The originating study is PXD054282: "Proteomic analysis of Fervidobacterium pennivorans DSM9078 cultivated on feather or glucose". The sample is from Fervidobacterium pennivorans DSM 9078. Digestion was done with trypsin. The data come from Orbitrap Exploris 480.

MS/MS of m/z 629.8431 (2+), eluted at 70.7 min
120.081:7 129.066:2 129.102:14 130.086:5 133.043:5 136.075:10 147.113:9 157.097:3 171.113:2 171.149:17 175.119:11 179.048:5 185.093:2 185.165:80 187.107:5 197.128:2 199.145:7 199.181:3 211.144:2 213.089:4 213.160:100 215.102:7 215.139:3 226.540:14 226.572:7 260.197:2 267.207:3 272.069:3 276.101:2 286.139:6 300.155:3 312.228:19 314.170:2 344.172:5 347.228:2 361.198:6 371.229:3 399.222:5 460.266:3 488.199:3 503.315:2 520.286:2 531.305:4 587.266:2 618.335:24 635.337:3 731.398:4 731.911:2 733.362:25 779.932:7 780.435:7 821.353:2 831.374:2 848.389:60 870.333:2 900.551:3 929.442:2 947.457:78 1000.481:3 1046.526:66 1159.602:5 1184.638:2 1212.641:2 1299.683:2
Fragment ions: y1 +R 175.119, y2 +W 361.198, y3 +V 460.266, y4 +A 531.305, y5 +S 618.335, y6 +D 733.362, y7 +D 848.389, y8 +V 947.457, y9 +V 1046.526, y10 +L 1159.602, b2 +VL 213.160, b3 +V 312.228, y2-NH3 344.172, y8-H2O 929.442, a2 185.165, int AV 171.113, int VV-CO 171.149, int VD-CO 187.107, int VV 199.145, int VD 215.102, int VVD 314.170
Candidate: VLVVDDSAVWR
Est. probability: 0.99
Also possible: -
Modified residues: none | Formula: C57H91N15O17 | Precursor mass error: -0.1 ppm | Backbone bonds with an ion: 10 of 10 | From protein: CheY-like receiver domain-containing protein (Ferpe_1330, H9UD14) | Protein positions: 4-14 | Taxon: Fervidobacterium pennivorans | Residues whose order the peaks leave open: none